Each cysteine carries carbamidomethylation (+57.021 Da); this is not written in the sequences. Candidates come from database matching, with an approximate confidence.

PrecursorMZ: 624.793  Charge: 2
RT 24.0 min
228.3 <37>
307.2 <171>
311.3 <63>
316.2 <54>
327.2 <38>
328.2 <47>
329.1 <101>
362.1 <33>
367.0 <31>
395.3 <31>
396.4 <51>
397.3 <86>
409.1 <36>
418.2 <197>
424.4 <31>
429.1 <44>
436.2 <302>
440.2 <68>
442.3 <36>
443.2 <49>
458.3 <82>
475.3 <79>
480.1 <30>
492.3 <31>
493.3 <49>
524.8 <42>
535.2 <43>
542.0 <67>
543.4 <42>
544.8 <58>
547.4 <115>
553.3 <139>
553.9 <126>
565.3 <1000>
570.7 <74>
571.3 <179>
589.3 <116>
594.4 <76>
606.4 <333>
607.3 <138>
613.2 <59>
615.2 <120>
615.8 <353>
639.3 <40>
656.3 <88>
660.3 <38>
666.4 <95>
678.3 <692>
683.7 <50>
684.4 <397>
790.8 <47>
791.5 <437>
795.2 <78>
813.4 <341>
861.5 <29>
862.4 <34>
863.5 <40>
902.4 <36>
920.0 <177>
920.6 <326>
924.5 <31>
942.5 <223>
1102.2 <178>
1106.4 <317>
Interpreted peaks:
- y2, 307.2
- b4-H2O, 311.3
- b4, 329.1
- y6 2+, 396.4
- y3-H2O, 418.2
- y3, 436.2
- b5-H2O, 440.2
- b5, 458.3
- b6-H2O, 553.3
- y9 2+, 553.9
- y4, 565.3
- b6, 571.3
- y10 2+, 589.3
- parent-H2O 2+, 615.8
- a7, 656.3
- y5-H2O, 660.3
- b7-H2O, 666.4
- y5, 678.3
- b7, 684.4
- y6, 791.5
- b8, 813.4
- y7-H2O, 902.4
- y7, 920.6
- b9-H2O, 924.5
- b9, 942.5
- y9, 1106.4
Best match: AAGEELLEECK
Confidence: 99%
Chemical formula: C51H85N13O21S; Calculated monoisotopic mass: 1247.5704 Da; Explained intensity: 70%; Bond coverage: 8 of 10; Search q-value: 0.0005; Protein: O-acetyl-ADP-ribose deacetylase (ymdB, A0A136WIT6); Location: 40-50

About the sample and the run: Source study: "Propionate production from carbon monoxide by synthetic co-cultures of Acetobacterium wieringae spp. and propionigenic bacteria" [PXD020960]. The study covers Acetobacterium wieringae and Anaerotignum neopropionicum DSM 3847. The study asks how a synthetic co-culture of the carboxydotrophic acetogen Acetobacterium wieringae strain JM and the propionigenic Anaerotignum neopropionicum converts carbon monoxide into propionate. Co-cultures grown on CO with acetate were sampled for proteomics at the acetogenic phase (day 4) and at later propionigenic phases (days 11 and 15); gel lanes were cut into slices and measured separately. The sample: strain: Acetobacterium wieringae strain JM + Anaerotignum neopropionicum DSM 3847; material: cell pellet; treatment: carbon monoxide with 20 mM acetate; medium: basal medium with 1 mM formate, 0.1 g/L yeast extract, 20 mM acetate, CO/N2/CO2 (50:30:20) headspace; time: day 15; extract: SDS lysate, in-gel trypsin digest; fraction: gel slice 3. Proteolysis: trypsin. For these measurements the instrument was LTQ Orbitrap and fragmentation was done by CID. Fragment tolerance: 0.5 m/z.